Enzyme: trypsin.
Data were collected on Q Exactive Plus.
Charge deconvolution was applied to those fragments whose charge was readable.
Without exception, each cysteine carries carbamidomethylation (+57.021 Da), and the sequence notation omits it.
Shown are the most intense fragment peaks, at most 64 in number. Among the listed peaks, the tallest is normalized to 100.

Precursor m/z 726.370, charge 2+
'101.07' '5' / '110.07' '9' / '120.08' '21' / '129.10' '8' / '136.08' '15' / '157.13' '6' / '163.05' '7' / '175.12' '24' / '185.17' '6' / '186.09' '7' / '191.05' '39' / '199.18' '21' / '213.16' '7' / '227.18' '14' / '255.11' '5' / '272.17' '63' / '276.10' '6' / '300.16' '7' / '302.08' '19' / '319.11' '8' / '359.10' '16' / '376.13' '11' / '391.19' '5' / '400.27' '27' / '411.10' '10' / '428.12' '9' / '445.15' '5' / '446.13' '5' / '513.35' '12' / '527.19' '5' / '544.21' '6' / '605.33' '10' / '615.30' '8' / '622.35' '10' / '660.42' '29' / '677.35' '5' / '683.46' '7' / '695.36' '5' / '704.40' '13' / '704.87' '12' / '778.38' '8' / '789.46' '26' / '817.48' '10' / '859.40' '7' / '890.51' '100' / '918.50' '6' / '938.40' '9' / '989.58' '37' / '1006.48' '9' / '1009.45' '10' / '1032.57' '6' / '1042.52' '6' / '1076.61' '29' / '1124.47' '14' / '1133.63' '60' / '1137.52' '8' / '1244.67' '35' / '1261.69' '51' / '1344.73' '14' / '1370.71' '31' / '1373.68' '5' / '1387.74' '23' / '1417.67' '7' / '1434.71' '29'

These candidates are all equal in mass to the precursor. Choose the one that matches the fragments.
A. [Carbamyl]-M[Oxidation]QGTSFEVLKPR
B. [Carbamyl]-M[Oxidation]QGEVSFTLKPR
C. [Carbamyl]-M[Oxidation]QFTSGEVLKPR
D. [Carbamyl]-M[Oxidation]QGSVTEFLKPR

Select D ([Carbamyl]-M[Oxidation]QGSVTEFLKPR).

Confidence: good
Peaks accounted for:
m/z 101.07: immonium Q
m/z 120.08: immonium F
m/z 163.05: a1+
m/z 175.12: y1+
m/z 186.09: internal-QG
m/z 191.05: b1+
m/z 255.11: b2-CH4SO+
m/z 272.17: y2+
m/z 302.08: b2-NH3+
m/z 319.11: b2+
m/z 359.10: b3-NH3+
m/z 376.13: b3+
m/z 400.27: y3+
m/z 445.15: b4-H2O+
m/z 446.13: b4-NH3+
m/z 513.35: y4+
m/z 544.21: b5-H2O+
m/z 622.35: y11-H2O++
m/z 660.42: y5+
m/z 789.46: y6+
m/z 890.51: y7+
m/z 989.58: y8+
m/z 1076.61: y9+
m/z 1133.63: y10+
m/z 1244.67: y11-NH3+
m/z 1261.69: y11+